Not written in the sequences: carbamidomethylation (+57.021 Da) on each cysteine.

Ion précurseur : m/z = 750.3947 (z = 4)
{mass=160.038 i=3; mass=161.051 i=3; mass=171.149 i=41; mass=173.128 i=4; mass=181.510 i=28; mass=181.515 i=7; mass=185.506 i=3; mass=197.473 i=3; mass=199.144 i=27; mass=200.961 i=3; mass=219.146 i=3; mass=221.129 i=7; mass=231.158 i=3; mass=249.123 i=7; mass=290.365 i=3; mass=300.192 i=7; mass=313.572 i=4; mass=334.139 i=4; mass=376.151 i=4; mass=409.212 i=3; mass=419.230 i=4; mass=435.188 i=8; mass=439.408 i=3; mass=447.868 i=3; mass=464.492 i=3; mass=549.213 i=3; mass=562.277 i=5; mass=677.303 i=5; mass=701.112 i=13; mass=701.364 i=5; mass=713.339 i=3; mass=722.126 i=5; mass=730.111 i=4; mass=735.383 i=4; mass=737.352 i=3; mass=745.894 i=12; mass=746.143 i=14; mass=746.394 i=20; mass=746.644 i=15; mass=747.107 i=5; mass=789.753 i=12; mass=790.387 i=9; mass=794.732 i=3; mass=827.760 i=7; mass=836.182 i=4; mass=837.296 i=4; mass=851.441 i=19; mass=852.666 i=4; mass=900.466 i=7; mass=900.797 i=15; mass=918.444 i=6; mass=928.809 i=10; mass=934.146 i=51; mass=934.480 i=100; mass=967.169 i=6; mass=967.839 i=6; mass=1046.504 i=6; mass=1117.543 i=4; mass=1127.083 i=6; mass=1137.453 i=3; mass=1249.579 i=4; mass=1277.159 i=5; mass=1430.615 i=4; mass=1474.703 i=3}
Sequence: VVTFADIPGIRDKLPQMAQQLDVCQR [almost certain, 99%]
Elemental formula: C130H216N38O39S2
Mass error: -1.0 ppm
Intensity explained: 65%
Order not fixed by the main ion series: D6-I7, P8-L14, P15-M17, V23-R26
Annotated peaks:
{mass=160.038 i=3 label=none; mass=161.051 i=3 label=none; mass=171.149 i=41 label=a2; mass=173.128 i=4 label=none; mass=181.510 i=28 label=none; mass=181.515 i=7 label=none; mass=185.506 i=3 label=none; mass=197.473 i=3 label=none; mass=199.144 i=27 label=b2; mass=200.961 i=3 label=none; mass=219.146 i=3 label=none; mass=221.129 i=7 label=internal TF-CO; mass=231.158 i=3 label=none; mass=249.123 i=7 label=internal TF; mass=290.365 i=3 label=none; mass=300.192 i=7 label=b3; mass=313.572 i=4 label=none; mass=334.139 i=4 label=internal FAD; mass=376.151 i=4 label=none; mass=409.212 i=3 label=none; mass=419.230 i=4 label=internal VTFA; mass=435.188 i=8 label=internal TFAD; mass=439.408 i=3 label=none; mass=447.868 i=3 label=none; mass=464.492 i=3 label=none; mass=549.213 i=3 label=none; mass=562.277 i=5 label=y4; mass=677.303 i=5 label=y5; mass=701.112 i=13 label=none; mass=701.364 i=5 label=none; mass=713.339 i=3 label=none; mass=722.126 i=5 label=none; mass=730.111 i=4 label=none; mass=735.383 i=4 label=none; mass=737.352 i=3 label=y12^2; mass=745.894 i=12 label=parent-H2O^4; mass=746.143 i=14 label=parent-NH3^4; mass=746.394 i=20 label=parent-NH3^4 isotope; mass=746.644 i=15 label=parent-NH3^4 2nd isotope; mass=747.107 i=5 label=none; mass=789.753 i=12 label=none; mass=790.387 i=9 label=y6; mass=794.732 i=3 label=none; mass=827.760 i=7 label=y21^3; mass=836.182 i=4 label=none; mass=837.296 i=4 label=none; mass=851.441 i=19 label=y22^3; mass=852.666 i=4 label=none; mass=900.466 i=7 label=none; mass=900.797 i=15 label=none; mass=918.444 i=6 label=y7; mass=928.809 i=10 label=none; mass=934.146 i=51 label=y24^3; mass=934.480 i=100 label=y24^3 isotope; mass=967.169 i=6 label=y25^3; mass=967.839 i=6 label=none; mass=1046.504 i=6 label=y8; mass=1117.543 i=4 label=y9; mass=1127.083 i=6 label=y19^2; mass=1137.453 i=3 label=none; mass=1249.579 i=4 label=none; mass=1277.159 i=5 label=none; mass=1430.615 i=4 label=none; mass=1474.703 i=3 label=none}

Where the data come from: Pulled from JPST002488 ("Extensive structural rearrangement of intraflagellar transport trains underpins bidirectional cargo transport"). The sample was sourced from Chlamydomonas reinhardtii. Recorded for this sample: strain: CC-4422 (dhc1b-3, mt+); genotype: dhc1b-3 temperature-sensitive dynein-2 heavy chain mutant; material: cilia; treatment: 34 °C for 10 hours, in situ DSSO cross-linking; medium: Tris-acetate-phosphate (TAP); extract: DSSO cross-linked peptides, size exclusion chromatography fraction; fraction: SEC A4. The digest was prepared with trypsin. The experiment used Orbitrap Eclipse as its mass spectrometer.